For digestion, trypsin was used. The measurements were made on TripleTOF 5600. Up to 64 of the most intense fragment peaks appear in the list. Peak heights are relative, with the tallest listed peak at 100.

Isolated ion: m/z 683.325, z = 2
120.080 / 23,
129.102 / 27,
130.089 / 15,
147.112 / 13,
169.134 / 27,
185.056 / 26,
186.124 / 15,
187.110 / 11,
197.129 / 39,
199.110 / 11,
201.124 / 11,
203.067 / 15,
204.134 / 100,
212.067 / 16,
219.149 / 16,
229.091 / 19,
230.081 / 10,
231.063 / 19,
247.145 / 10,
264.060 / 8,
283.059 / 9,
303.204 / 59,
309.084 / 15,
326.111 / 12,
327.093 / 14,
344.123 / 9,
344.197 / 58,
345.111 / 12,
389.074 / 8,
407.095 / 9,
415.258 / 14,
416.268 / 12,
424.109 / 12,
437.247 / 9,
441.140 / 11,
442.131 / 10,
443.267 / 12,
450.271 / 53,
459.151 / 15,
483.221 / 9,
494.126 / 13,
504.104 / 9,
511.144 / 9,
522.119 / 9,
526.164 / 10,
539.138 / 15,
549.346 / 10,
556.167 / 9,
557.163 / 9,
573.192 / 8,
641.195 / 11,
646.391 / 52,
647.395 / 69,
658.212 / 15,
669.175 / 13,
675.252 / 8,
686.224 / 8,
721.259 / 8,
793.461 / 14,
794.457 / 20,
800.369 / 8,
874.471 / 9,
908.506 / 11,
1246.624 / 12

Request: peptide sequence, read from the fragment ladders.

Converting the precursor at m/z 683.325 (2+) to neutral mass gives 1364.635 Da.

The y-ion series, read from the C-terminus, with a start of 19.018 (water plus a proton):
y1 147.112: +128.094 = K
y2 204.134: +57.022 = G
y3 303.204: +99.070 = V
y4 450.271: +147.067 = F
y5 549.346: +99.075 = V
y6 646.391: +97.045 = P
y7 793.461: +147.070 = F
Going from the last y ion to the whole peptide (MH+): 572.18 = an unresolved gap

b series, N-terminal residue first, counted from a proton (1.007):
b2 231.063: +230.056 = tentatively D + D
b3 345.111: +114.048 = N
b4 459.151: +114.040 = N
b5 573.192: +114.041 = N

So far the sequence reads <gap 230.056>NNNFPVFVGK, with masses in place of the unread parts.

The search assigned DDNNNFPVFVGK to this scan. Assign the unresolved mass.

Gap 230.056 -> DD (230.054)
The whole peptide comes to 1364.636 Da, against 1364.635 measured.

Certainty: 0.99
Matched peaks: 147.112 (y1), 204.134 (y2), 303.204 (y3), 450.271 (y4), 549.346 (y5), 646.391 (y6), 793.461 (y7), 231.063 (b2), 345.111 (b3), 459.151 (b4), 573.192 (b5), 129.102 (y1-18), 186.124 (y2-18), 187.110 (y2-17), 327.093 (b3-18), 441.140 (b4-18), 556.167 (b5-17), 203.067 (a2), 344.123 (int DNN), 344.197 (int FPV), 443.267 (int PVFV), 120.080 (Imm-F)